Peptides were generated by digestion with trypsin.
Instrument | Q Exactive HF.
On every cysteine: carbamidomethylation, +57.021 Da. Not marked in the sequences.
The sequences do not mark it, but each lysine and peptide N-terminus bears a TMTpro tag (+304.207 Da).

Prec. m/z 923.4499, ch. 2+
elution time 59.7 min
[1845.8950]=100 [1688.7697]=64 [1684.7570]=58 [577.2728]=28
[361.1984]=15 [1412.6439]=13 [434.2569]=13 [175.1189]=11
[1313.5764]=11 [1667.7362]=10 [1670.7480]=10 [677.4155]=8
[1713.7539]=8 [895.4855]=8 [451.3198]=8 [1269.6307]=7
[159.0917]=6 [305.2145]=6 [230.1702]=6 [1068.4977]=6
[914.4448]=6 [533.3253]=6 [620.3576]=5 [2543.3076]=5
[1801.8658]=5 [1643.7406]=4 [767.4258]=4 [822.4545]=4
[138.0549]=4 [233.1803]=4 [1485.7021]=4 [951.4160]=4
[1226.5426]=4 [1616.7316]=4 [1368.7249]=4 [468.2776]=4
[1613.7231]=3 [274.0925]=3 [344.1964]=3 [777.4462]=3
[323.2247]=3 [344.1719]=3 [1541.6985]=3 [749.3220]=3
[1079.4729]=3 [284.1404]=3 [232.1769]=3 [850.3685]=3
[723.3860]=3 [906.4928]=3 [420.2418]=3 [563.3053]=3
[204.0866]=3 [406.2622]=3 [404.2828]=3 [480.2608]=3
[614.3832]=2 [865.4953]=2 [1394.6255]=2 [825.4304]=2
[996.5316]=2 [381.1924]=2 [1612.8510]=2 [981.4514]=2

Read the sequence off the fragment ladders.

Given a precursor m/z of 923.4499 and a charge of 2+, the neutral mass equals 1844.885 Da.

Beginning at water plus a proton (19.018), read the y ions from the C-terminus:
y1 175.1189: +156.1011 = R
y2 361.1984: +186.0795 = W
y4 577.2728: +216.0744 = a gap that may be D + T, or E + S (this step gives no order)
y6 749.3220: +172.0492 = a gap that may be D + G (this step gives no order)
y7 850.3685: +101.0465 = T
y8 951.4160: +101.0475 = T
y9 1079.4729: +128.0569 = Q
y10 1226.5426: +147.0697 = F
y11 1313.5764: +87.0338 = S
y12 1412.6439: +99.0675 = V
Subtract the last y ion from the whole peptide (MH+): 433.25 = E with the terminal +304.21

In the b series, reading runs from the N-terminus and begins at a proton (1.007):
b1 434.2569: +433.2496 = E with the terminal +304.21
b2 533.3253: +99.0684 = V
b3 620.3576: +87.0323 = S
b4 767.4258: +147.0682 = F
b5 895.4855: +128.0597 = Q
b6 996.5316: +101.0461 = T
b? 1269.6307: +273.0991 = a gap that may be C(+57.02) + L/I, or S + W (this step gives no order)
b? 1485.7021: +216.0714 = a gap that may be D + T, or E + S (this step gives no order)
Remaining mass between the last b ion and MH+ - H2O: 342.18 = a gap that may be R + W (this step gives no order)

What the steps support is EVSFQTT[172.0492][216.0714]WR; they leave the rest open.

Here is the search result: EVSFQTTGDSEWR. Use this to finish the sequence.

- GD: calculated 172.048, observed 172.0492
- SE: calculated 216.075, observed 216.0714
The whole peptide comes to 1844.887 Da, against 1844.885 measured.

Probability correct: 0.99
Peak assignments:
175.1189  y1 +R
361.1984  y2 +W
577.2728  y4 +SE
749.3220  y6 +GD
850.3685  y7 +T
951.4160  y8 +T
1079.4729  y9 +Q
1226.5426  y10 +F
1313.5764  y11 +S
1412.6439  y12 +V
434.2569  b1 +E
533.3253  b2 +V
620.3576  b3 +S
767.4258  b4 +F
895.4855  b5 +Q
996.5316  b6 +T
1269.6307  b9 +TGD
1485.7021  b11 +SE
344.1719  y2-NH3
1394.6255  y12-H2O
406.2622  a1
914.4448  precursor-H2O 2+
1845.8950  precursor
159.0917  imm(W)
305.2145  intact tag